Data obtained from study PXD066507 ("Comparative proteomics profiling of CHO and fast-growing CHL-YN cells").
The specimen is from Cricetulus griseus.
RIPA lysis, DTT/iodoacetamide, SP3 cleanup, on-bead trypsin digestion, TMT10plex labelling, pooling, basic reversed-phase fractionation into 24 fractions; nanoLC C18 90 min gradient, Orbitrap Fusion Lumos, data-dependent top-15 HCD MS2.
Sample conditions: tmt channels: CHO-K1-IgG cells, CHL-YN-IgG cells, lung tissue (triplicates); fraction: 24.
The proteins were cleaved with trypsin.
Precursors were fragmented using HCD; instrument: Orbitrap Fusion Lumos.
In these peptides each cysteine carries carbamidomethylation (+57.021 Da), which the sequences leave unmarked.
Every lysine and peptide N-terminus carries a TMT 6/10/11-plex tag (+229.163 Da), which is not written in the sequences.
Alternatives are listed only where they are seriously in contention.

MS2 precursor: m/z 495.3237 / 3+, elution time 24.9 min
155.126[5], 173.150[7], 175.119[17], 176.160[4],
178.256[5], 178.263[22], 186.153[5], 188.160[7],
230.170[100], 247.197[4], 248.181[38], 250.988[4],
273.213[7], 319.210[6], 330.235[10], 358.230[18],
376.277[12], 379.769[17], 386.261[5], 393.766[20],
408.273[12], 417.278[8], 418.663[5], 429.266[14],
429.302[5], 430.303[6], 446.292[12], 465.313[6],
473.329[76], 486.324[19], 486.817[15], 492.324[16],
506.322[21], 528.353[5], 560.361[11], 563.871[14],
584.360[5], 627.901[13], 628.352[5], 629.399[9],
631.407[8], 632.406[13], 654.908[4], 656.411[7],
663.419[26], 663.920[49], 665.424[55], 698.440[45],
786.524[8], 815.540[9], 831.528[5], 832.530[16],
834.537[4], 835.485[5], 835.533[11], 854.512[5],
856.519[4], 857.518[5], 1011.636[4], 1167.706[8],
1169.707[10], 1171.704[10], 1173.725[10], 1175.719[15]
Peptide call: QAKPQPK - very strong, 99%
Monoisotopic mass: 1482.9491 Da
Mass error: +0.1 ppm
Observed mass: 1482.949 Da
Residues whose order the peaks leave open: P4-Q5
Assignments: 230.170 whole tag | 330.235 a1 | 358.230 b1 | 376.277 y1 | 393.766 b3(2+) | 429.266 b2 | 473.329 y2 | 506.322 b5(2+) | 528.353 y5(2+) | 563.871 y6(2+) | 584.360 y3-NH3 | 698.440 y4 | 786.524 b3 | 1011.636 b5